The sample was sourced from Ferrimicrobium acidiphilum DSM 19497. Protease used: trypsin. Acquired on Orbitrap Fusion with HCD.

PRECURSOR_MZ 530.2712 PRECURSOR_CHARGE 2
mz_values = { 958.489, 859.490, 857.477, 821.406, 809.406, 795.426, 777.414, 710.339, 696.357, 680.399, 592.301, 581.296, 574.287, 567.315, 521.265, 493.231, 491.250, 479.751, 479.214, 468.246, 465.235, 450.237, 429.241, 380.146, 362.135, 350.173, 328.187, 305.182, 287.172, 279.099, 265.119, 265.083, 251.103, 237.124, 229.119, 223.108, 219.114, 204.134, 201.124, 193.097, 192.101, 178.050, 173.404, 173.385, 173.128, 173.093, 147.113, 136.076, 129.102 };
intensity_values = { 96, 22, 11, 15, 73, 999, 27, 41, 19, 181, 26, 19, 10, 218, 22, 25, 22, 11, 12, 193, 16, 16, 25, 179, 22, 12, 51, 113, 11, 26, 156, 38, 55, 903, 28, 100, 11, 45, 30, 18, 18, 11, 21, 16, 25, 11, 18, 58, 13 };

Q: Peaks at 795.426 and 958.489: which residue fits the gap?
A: The two peaks differ by 163.063; this matches tyrosine (Y), residue mass 163.063.

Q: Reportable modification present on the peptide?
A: Modifications to report: none.

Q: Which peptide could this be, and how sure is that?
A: TYDIVYTGK [secure]

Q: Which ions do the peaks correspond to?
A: 129.102 y1-H2O; 136.076 Y immonium; 147.113 y1; 201.124 int. DI-CO; 204.134 y2; 229.119 int. DI; 237.124 a2; 251.103 int. YD-CO; 265.119 b2; 279.099 int. YD; 287.172 y3-H2O; 305.182 y3; 328.187 int. DIV; 362.135 b3-H2O; 380.146 b3; 450.237 y4-H2O; 465.235 a4; 468.246 y4; 479.751 y8++; 491.250 int. YDIV; 493.231 b4; 521.265 precursor-H2O++; 567.315 y5; 574.287 b5-H2O; 592.301 b5; 680.399 y6; 777.414 y7-H2O; 795.426 y7; 958.489 y8

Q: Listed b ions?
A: b2, b3, b4 and b5.

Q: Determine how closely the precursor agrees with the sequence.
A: From the calculated m/z, 530.2715, an error of -0.5 ppm follows.